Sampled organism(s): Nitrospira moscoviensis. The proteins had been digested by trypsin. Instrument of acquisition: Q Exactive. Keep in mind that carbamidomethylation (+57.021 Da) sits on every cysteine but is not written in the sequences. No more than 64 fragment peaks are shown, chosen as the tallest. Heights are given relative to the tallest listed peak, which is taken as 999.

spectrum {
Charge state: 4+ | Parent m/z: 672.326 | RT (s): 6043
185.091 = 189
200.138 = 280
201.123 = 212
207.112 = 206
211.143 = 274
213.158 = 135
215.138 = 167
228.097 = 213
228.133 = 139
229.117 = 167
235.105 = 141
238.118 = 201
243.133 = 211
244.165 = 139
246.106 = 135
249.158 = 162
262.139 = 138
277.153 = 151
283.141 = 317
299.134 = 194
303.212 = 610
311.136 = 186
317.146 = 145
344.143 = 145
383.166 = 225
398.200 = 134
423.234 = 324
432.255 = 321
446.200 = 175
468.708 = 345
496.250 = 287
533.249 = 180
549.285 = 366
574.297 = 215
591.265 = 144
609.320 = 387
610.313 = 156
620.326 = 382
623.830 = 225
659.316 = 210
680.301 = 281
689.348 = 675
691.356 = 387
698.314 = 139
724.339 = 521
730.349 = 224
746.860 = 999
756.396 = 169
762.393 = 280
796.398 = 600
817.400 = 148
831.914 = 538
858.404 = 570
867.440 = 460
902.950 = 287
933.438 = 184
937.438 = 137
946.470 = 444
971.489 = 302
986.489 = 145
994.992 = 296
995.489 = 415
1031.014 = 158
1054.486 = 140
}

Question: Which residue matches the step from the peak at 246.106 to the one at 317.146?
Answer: The difference is 71.040, which corresponds to alanine (A), residue mass 71.037.

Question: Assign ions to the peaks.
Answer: 185.091 -> int. PS, 201.123 -> int. VE-CO, 207.112 -> int. YA-CO, 228.097 -> b(3)-H2O, 229.117 -> int. VE, 235.105 -> int. YA, 246.106 -> b(3), 283.141 -> int. FY-CO, 299.134 -> b(4)-H2O, 303.212 -> y(2), 311.136 -> int. FY, 317.146 -> b(4), 398.200 -> int. PSAAA, 432.255 -> y(3), 446.200 -> b(5)-H2O, 574.297 -> y(9)^2, 623.830 -> y(10)^2, 680.301 -> b(7)-H2O, 689.348 -> y(11)^2, 698.314 -> b(7), 746.860 -> y(12)^2, 796.398 -> y(13)^2, 817.400 -> y(6)-NH3, 831.914 -> y(14)^2, 867.440 -> y(15)^2, 902.950 -> y(16)^2, 946.470 -> y(17)^2, 986.489 -> y(18)-NH3^2, 994.992 -> y(18)^2, 995.489 -> y(18)^2 isotope

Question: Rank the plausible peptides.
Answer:
1. TGSAFYAPSAAAVDMVEAIMRDEKR (0.99)
Another precursor seems to contribute: SSAHIYAQIIDDIKGTTLAAASSLDK, 4+, precursor 673.10. Ions: 262.139 -> y(2), 383.166 -> b(4), 496.250 -> b(5), 549.285 -> y(5), 620.326 -> y(6), 659.316 -> b(6), 691.356 -> y(7), 730.349 -> b(7), 762.393 -> y(8), 858.404 -> b(8), 971.489 -> b(9)